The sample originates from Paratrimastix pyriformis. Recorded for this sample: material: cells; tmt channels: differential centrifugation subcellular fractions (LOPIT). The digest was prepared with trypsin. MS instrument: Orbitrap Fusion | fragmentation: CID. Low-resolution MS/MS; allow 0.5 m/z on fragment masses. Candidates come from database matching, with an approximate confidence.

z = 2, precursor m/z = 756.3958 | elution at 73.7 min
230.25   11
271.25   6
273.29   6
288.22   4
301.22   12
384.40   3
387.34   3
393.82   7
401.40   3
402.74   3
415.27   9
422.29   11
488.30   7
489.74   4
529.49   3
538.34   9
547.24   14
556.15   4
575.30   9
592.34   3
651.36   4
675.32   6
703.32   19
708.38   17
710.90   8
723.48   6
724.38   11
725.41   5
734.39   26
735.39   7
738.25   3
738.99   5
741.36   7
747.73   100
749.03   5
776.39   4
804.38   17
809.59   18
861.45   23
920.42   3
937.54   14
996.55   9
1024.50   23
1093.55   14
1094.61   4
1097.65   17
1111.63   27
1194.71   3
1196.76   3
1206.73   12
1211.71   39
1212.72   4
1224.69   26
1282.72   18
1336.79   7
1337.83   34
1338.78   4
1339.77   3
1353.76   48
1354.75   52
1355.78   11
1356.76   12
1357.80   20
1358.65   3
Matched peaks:
- 271.25: y2-NH3
- 273.29: a1
- 288.22: y2
- 301.22: b1
- 384.40: y3-NH3
- 387.34: a2
- 401.40: y3
- 415.27: b2
- 488.30: y4
- 547.24: a3
- 575.30: b3
- 651.36: y5
- 675.32: a4
- 703.32: b4
- 708.38: y6
- 747.73: prec-H2O^2
- 776.39: a5
- 804.38: b5
- 809.59: y7
- 861.45: b6
- 920.42: y8-NH3
- 937.54: y8
- 996.55: a7
- 1024.50: b7
- 1093.55: b8-H2O
- 1097.65: y9
- 1111.63: b8
- 1194.71: y10-NH3
- 1206.73: b9-H2O
- 1211.71: y10
- 1212.72: y10 iso1
- 1224.69: b9
- 1337.83: b10
- 1338.78: b10 iso1
Likeliest peptide: (+229.16)-ANC(+57.02)QTGYSILR (confident)
Mods: a TMT 6/10/11-plex tag on the N-terminus and carbamidomethylation on C3; Elemental formula: C61[13C]4H107N18[15N]O20S; Theoretical neutral mass: 1510.7765 Da; Share of listed intensity explained: 62%; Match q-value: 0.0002; Source protein: Mannosyltransferase (PAPYR_8194, A0ABQ8UB77); Taxon: Paratrimastix pyriformis; Order not shown by the fragments: none